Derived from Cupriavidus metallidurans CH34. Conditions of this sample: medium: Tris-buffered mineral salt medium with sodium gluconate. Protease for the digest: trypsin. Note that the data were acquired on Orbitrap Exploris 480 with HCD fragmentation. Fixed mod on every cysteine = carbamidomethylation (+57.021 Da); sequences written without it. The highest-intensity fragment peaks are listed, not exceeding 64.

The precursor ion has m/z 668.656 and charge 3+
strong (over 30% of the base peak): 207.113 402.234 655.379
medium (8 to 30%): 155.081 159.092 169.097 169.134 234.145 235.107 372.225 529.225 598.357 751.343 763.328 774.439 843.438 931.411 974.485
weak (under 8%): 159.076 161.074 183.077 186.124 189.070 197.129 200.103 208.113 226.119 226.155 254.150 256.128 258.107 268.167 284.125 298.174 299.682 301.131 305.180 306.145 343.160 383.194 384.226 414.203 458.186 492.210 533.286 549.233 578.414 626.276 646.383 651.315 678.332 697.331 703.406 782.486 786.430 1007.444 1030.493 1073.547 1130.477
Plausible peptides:
  AYAN[+0.9840]AGVDPAVMGMGPVPASK	strong, 95%
Calculated mass: 2002.9492 Da; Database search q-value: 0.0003; From protein: Acetyl-CoA acetyltransferase (Acetoacetyl-CoA thiolase) (phaA, Q1LNN6); Species: Cupriavidus metallidurans
Peak identities: 234.15 y2 | 305.18 y3 | 402.23 y4 | 598.36 y6 | 299.68 y6++ | 655.38 y7 | 786.43 y8 | 843.44 y9 | 974.49 y10 | 1073.55 y11 | 235.11 b2 | 306.15 b3 | 492.21 b5 | 549.23 b6 | 763.33 b8 | 931.41 b10 | 1030.49 b11 | 384.23 y4-H2O | 207.11 a2 | 155.08 internal GP | 159.08 internal AS | 161.07 internal MG-CO | 169.10 internal PA | 169.13 internal PV-CO | 189.07 internal MG | 197.13 internal PV | 254.15 internal GPV | 256.13 internal PAS | 258.11 internal AN[+0.9840]A | 268.17 internal PAV | 284.13 internal DPA | 343.16 internal N[+0.9840]AGV | 383.19 internal VDPA